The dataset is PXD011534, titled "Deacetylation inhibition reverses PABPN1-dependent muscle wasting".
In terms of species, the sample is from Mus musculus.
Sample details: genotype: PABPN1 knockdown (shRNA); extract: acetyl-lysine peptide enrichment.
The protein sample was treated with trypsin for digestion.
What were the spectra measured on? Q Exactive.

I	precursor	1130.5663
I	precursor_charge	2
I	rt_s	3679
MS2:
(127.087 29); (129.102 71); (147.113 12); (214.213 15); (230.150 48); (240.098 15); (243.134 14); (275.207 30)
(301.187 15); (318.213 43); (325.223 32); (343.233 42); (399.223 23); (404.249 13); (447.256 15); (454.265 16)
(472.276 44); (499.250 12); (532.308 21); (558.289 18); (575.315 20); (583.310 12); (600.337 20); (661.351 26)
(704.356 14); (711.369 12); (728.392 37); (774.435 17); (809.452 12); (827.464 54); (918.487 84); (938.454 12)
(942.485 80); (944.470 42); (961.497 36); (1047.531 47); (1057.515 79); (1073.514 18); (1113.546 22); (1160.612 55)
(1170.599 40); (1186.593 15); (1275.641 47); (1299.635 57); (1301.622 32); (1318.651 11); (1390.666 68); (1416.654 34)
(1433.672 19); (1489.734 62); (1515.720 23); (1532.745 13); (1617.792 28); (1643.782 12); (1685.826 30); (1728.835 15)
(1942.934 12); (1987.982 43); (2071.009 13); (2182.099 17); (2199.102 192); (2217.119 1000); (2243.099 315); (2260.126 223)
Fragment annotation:
| m/z | ion |
|---|---|
| 147.113 | y1 +K |
| 318.213 | y2 +K(+43.01) |
| 447.256 | y3 +E |
| 575.315 | y4 +Q |
| 704.356 | y5 +E |
| 961.497 | y8 +GSL |
| 1318.651 | y11 +DLE |
| 1433.672 | y12 +D |
| 1532.745 | y13 +V |
| 230.150 | b2 +TK |
| 343.233 | b3 +L |
| 472.276 | b4 +E |
| 600.337 | b5 +Q |
| 728.392 | b6 +Q |
| 827.464 | b7 +V |
| 942.485 | b8 +D |
| 1057.515 | b9 +D |
| 1170.599 | b10 +L |
| 1299.635 | b11 +E |
| 1685.826 | b15 |
| 1942.934 | b17 +QE |
| 129.102 | y1-H2O |
| 301.187 | y2-NH3 |
| 558.289 | y4-NH3 |
| 944.470 | y8-NH3 |
| 1073.514 | y9-NH3 |
| 1186.593 | y10-NH3 |
| 1301.622 | y11-NH3 |
| 1416.654 | y12-NH3 |
| 1515.720 | y13-NH3 |
| 1643.782 | y14-NH3 |
| 325.223 | b3-H2O |
| 454.265 | b4-H2O |
| 583.310 | b5-NH3 |
| 711.369 | b6-NH3 |
| 809.452 | b7-H2O |
| 2260.126 | precursor |
| 499.250 | LEQQ internal |
Hits: {"TKLEQQVDDLEGSLEQEK(+43.01)K": 0.90}
Calculated monoisotopic mass: 2259.1230 Da; Mass error: -2.2 ppm; Intensity explained: 37%; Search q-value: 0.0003; Measured neutral mass: 2259.118 Da; Residues the ladder does not order: T1-K2, G12-L14